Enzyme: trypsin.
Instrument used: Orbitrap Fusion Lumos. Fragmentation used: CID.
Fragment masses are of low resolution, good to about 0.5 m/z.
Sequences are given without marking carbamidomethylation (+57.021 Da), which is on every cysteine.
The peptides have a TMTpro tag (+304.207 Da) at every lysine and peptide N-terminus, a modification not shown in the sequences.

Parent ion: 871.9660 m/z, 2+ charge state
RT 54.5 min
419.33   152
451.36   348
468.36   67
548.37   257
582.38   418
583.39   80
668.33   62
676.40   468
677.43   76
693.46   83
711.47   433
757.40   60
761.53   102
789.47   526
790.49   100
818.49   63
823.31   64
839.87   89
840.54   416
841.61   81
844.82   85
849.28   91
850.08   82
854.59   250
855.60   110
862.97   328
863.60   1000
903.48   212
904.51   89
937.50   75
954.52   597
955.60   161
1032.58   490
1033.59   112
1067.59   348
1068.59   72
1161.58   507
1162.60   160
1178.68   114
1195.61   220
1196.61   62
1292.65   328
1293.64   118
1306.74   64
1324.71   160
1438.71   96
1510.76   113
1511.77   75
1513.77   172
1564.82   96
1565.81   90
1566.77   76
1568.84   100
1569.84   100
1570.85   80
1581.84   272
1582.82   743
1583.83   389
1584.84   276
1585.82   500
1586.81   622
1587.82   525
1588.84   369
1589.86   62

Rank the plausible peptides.
NEQINEEMK
Reliability: 0.99
Not ruled out: -

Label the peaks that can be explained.
419.33 b1; 451.36 y1; 548.37 b2; 582.38 y2; 583.39 y2+i; 676.40 b3; 677.43 b3+i; 693.46 y3-H2O; 711.47 y3; 761.53 a4; 789.47 b4; 790.49 b4+i; 823.31 y4-NH3; 840.54 y4; 841.61 y4+i; 862.97 p-H2O^2; 903.48 b5; 904.51 b5+i; 937.50 y5-NH3; 954.52 y5; 955.60 y5+i; 1032.58 b6; 1033.59 b6+i; 1067.59 y6; 1068.59 y6+i; 1161.58 b7; 1162.60 b7+i; 1178.68 y7-NH3; 1195.61 y7; 1196.61 y7+i; 1292.65 b8; 1293.64 b8+i; 1306.74 y8-H2O; 1324.71 y8

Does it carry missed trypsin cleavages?
None present.

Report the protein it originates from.
Secretogranin-2 (Scg2, P10362), residues 277 to 285 (other genes whose proteins hold it: 1).

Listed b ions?
b1, b2, b3, b4, b5, b6, b7 and b8.

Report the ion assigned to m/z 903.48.
The m/z 903.48 peak is b5, meaning the first 5 residues (NEQIN), charge 1+.